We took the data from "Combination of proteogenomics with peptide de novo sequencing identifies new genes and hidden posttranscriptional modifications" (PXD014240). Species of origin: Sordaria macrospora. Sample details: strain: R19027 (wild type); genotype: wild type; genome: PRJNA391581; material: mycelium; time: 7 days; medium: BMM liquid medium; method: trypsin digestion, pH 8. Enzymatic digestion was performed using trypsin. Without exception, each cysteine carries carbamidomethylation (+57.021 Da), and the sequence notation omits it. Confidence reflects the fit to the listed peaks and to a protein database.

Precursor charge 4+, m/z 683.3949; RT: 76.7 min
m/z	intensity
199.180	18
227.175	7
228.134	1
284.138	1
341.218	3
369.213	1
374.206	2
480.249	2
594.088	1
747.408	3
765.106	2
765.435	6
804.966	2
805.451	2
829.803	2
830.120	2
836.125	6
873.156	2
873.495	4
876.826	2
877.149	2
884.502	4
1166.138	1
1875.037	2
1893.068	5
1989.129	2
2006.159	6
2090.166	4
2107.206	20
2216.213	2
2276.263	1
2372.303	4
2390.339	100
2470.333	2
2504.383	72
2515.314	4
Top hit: LINPWTIQRPATVISRPLLAWER [probable]
Formula: C127H204N36O31 | Calculated mass: 2729.5493 Da | Mass error: +0.4 ppm | Intensity explained: 87% | Bond coverage: 9 of 22 | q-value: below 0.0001 | Taxon: Sordaria macrospora | Order not fixed by the main ion series: Q8-R9, P10-R16, P17-R23
Annotated peaks:
884.502  y7+
804.966  y14++
1893.068  y16+
2006.159  y17+
2107.206  y18+
765.106  y19+++
2390.339  y20+
2504.383  y21+
873.156  y22+++
227.175  b2+
341.218  b3+
1875.037  y16-H2O+
1989.129  y17-NH3+
2090.166  y18-NH3+
2276.263  y19-NH3+
2372.303  y20-H2O+
199.180  a2+
228.134  int IN
284.138  int PW
369.213  int PATV
873.495  y22+++ isotope